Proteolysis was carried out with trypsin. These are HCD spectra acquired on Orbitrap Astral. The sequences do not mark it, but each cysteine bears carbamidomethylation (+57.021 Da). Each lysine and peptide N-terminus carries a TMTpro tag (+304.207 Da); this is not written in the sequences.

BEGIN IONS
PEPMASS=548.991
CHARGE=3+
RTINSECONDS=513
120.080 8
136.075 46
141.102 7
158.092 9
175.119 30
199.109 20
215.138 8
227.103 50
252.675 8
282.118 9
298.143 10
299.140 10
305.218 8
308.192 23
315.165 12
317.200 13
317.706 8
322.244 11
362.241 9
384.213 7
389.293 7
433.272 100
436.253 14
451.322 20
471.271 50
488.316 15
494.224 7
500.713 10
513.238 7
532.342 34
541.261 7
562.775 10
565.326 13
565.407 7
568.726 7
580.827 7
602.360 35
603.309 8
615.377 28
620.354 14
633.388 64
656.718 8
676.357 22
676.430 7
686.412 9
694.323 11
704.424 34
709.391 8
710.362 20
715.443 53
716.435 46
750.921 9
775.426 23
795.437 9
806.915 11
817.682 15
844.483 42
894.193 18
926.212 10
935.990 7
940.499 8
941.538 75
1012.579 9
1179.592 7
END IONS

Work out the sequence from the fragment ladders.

The 3+ precursor ion, m/z 548.991, has neutral mass 1643.951 Da.

y ions, from the C-terminus, starting at water plus a proton (19.018):
y1 175.119: +156.101 = R
y ion 488.316: +313.197 = a gap of unknown composition
y ion 602.360: +114.044 = N
y ion 715.443: +113.083 = L/I
y ion 844.483: +129.040 = E
y ion 941.538: +97.055 = P
y ion 1012.579: +71.041 = A
From: last y ion; to: whole peptide (MH+); difference: 632.38 = a gap of unknown composition

b fragments, read from the N-terminus, starting with one proton (1.007):
b1 433.272: +432.265 = Q with the terminal +304.21
b2 532.342: +99.070 = V
b3 633.388: +101.046 = T
b4 704.424: +71.036 = A

Reading, N- to C-terminus: QVTAPELN[313.197]R (unresolved stretches are given as masses). Read L as L or I.

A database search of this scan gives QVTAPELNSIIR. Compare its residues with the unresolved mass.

313.197 Da is SII, whose residues add up to 313.200.
The peptide's calculated mass is 1643.953 Da.

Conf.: almost certain
Explained peaks: 175.119 = y1; 488.316 = y4; 602.360 = y5; 715.443 = y6; 844.483 = y7; 941.538 = y8; 471.271 = y8^2+; 1012.579 = y9; 433.272 = b1; 532.342 = b2; 633.388 = b3; 704.424 = b4; 158.092 = y1-NH3; 615.377 = b3-H2O; 686.412 = b4-H2O; 676.430 = a4; 199.109 = internal PE-CO; 227.103 = internal PE; 315.165 = internal LNS; 541.261 = internal PELNS